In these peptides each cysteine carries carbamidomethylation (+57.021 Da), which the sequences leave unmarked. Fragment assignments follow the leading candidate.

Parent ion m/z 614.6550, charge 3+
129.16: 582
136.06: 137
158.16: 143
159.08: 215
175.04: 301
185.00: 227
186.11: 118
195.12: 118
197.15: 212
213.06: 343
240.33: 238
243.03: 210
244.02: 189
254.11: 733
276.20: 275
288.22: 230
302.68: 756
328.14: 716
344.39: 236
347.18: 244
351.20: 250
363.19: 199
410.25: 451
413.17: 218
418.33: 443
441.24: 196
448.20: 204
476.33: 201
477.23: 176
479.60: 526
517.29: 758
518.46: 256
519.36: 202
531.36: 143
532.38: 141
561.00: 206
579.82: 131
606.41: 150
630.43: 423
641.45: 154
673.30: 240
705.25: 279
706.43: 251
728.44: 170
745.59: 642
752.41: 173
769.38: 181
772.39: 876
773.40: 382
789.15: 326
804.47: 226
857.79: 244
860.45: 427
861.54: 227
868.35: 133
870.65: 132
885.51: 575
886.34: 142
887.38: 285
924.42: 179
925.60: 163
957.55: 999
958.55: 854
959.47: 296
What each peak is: [(175.04, "y1 +R"), (276.20, "y2 +T"), (347.18, "y3 +A"), (418.33, "y4 +A"), (517.29, "y5 +V"), (630.43, "y6 +I"), (745.59, "y7 +D"), (860.45, "y8 +D"), (957.55, "y9 +P"), (479.60, "y9++"), (195.12, "b2 +HG"), (410.25, "b4 +NT"), (254.11, "b5++ +P"), (302.68, "b6++ +P"), (351.20, "b7++ +P"), (772.39, "b8 +A"), (885.51, "b9 +L"), (158.16, "y1-NH3"), (728.44, "y7-NH3"), (518.46, "y5 isotope"), (773.40, "b8 isotope"), (861.54, "y8 isotope"), (886.34, "b9 isotope")]
Possible identities:
- HGNTPPPALPDDIVAATR: high
PTMs: none | Chemical formula: C80H128N24O26 | Matched intensity: 50% | Bonds covered: 15 of 17 | Protein: Phosphoribosylaminoimidazole-succinocarboxamide synthase (purC, A0R4I0) | Protein's organism: Mycolicibacterium smegmatis | Observed mass: 1840.943 Da

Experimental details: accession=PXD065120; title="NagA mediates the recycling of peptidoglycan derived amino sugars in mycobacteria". The sample comes from Mycolicibacterium smegmatis. The sample: material: whole cells; medium: Middlebrook 7H9; time: mid-exponential phase (OD600 0.8); genotype: nagA deletion mutant. The digest was prepared with trypsin. The spectra were recorded on Orbitrap Fusion. Fragments were measured at unit resolution, so match them within 0.5 m/z.